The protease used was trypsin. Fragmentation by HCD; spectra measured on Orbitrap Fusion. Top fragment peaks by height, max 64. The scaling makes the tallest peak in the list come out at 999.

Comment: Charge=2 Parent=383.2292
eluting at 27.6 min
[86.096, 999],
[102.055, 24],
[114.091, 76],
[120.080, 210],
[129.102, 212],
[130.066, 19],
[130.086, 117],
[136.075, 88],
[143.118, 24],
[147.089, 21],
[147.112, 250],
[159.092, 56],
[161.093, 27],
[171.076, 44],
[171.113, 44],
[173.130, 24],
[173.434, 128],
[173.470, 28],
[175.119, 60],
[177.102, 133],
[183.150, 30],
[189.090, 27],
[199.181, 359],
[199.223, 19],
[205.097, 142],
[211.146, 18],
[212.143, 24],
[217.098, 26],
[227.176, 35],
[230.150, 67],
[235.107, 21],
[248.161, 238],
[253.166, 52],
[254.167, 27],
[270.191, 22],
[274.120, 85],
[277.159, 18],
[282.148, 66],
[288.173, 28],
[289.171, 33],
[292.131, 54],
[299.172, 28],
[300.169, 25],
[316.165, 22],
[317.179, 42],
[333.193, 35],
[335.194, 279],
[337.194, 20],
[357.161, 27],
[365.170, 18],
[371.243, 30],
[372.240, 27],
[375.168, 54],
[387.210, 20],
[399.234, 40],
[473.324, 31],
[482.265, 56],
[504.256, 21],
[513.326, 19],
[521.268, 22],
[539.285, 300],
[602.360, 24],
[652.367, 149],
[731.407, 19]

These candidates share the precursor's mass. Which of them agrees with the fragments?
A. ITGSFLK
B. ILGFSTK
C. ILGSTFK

Select B (ILGFSTK). b and y ions matched in the spectrum: 2 for A, 7 for B and 5 for C.

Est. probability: 0.99
Peak assignments: imm L/I (86.096), a2 (199.181), y5 (539.285), y3 (335.194), y1 (147.112), y2 (248.161), y1-H2O (129.102), imm F (120.080), y6 (652.367), int(GF) (205.097), int(GF-CO) (177.102), y1-NH3 (130.086), int(GFS-H2O) (274.120), y2-H2O (230.150), y4 (482.265), int(GFS) (292.131), int(LG) (171.113), int(ST-H2O) (171.076), y3-H2O (317.179), b2 (227.176), int(ST-CO) (161.093), int(ST) (189.090), int(FS-H2O) (217.098), int(LG-CO) (143.118), y5-H2O (521.268), int(FS) (235.107)